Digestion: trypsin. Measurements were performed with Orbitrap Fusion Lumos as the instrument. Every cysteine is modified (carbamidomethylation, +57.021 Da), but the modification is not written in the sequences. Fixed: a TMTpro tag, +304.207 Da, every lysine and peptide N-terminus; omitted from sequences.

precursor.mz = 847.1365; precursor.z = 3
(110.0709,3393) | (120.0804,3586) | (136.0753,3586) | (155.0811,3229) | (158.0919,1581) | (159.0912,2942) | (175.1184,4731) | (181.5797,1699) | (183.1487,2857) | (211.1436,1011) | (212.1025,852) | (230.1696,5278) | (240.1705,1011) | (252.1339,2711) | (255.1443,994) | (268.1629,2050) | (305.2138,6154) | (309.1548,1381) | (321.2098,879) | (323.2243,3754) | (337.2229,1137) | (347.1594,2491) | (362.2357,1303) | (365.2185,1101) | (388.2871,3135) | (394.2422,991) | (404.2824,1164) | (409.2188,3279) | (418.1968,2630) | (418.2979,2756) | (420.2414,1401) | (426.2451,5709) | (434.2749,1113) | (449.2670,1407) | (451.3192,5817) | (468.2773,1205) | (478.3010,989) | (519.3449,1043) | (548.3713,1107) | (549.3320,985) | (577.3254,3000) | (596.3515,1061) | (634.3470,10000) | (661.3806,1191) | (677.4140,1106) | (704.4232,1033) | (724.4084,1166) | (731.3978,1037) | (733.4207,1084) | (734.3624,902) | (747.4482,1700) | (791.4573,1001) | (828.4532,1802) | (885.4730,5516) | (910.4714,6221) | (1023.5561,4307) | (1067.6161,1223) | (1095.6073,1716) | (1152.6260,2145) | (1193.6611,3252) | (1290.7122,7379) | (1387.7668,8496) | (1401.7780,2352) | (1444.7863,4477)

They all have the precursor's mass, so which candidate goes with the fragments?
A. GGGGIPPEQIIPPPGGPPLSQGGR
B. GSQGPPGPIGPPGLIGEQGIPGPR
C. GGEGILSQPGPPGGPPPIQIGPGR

It's B: GSQGPPGPIGPPGLIGEQGIPGPR. The b and y ions that match come to 2 for A, 19 for B and 2 for C.

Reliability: 0.99
Ions assigned: 175.1184: y(1), 426.2451: y(4), 596.3515: y(6), 724.4084: y(7), 910.4714: y(9), 1023.5561: y(10), 1193.6611: y(12), 1290.7122: y(13), 1387.7668: y(14), 1444.7863: y(15), 362.2357: b(1), 449.2670: b(2), 577.3254: b(3), 634.3470: b(4), 731.3978: b(5), 828.4532: b(6), 885.4730: b(7), 1095.6073: b(9), 1152.6260: b(10), 158.0919: y(1)-NH3, 255.1443: y(2)-NH3, 409.2188: y(4)-NH3, 549.3320: a(3), 1067.6161: a(9), 155.0811: internal GP, 183.1487: internal PI-CO, 211.1436: internal PI, 252.1339: internal GPP, 268.1629: internal GPI, 309.1548: internal GPPG, 365.2185: internal PGPI, 478.3010: internal PPGLI, 305.2138: cleaved tag